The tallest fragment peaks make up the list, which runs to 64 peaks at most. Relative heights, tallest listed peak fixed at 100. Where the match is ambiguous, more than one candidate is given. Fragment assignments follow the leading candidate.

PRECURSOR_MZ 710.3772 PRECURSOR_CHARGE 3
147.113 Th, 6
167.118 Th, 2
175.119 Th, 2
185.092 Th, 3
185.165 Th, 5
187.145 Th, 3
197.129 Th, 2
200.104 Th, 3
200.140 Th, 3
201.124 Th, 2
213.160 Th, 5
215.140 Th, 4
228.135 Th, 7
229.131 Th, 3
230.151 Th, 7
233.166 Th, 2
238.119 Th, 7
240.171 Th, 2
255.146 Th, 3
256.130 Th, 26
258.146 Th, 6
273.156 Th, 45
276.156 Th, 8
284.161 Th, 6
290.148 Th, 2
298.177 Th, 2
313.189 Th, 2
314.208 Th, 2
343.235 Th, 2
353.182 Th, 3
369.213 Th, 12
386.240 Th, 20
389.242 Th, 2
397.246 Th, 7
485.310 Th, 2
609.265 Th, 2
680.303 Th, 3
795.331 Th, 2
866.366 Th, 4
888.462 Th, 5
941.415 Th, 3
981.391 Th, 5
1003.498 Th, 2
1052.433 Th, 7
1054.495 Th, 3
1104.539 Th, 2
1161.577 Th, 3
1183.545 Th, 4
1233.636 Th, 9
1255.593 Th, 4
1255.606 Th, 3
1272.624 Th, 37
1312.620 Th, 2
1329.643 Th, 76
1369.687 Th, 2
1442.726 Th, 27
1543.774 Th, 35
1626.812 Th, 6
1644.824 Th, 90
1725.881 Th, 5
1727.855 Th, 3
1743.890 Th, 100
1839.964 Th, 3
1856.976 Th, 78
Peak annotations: 147.113 (y1 +K), 276.156 (y2 +E), 389.242 (y3 +L), 888.462 (y7), 1104.539 (y9 +TD), 1272.624 (y11 +PA), 1329.643 (y12 +G), 1442.726 (y13 +L), 1543.774 (y14 +T), 1644.824 (y15 +T), 1743.890 (y16 +V), 1856.976 (y17 +I), 273.156 (b2 +TK(+43.01)), 386.240 (b3 +I), 485.310 (b4 +V), 258.146 (y2-H2O), 1255.593 (y11-NH3), 1312.620 (y12-NH3), 1725.881 (y16-H2O), 1839.964 (y17-NH3), 255.146 (b2-H2O), 256.130 (b2-NH3), 369.213 (b3-NH3), 185.165 (int. IV-CO), 187.145 (int. TL-CO), 197.129 (int. TL-H2O), 200.140 (int. NL-CO), 201.124 (int. VT), 213.160 (int. IV), 215.140 (int. TL), 228.135 (int. NL), 314.208 (int. IVT)
Ranking:
1) TK(+43.01)IVTTLGPATDRDNNLEK	fairly high, 90%
Molecular formula: C89H153N27O33 | Matched intensity: 85% | Stretches of unproven order: T1-K2, P9-A10, T11-D12, R13-N16

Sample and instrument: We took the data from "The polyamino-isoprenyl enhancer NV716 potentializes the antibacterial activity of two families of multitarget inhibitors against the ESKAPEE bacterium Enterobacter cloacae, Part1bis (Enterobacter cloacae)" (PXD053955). Taxon: Enterobacter cloacae. Sample conditions: strain: ATCC 23355; material: cell lysate; extract: streptavidin enrichment of click-labelled proteins. Cleaved with trypsin. Measured on Q Exactive Plus. Fragment m/z values are singly charged equivalents where a charge could be assigned, and as recorded otherwise.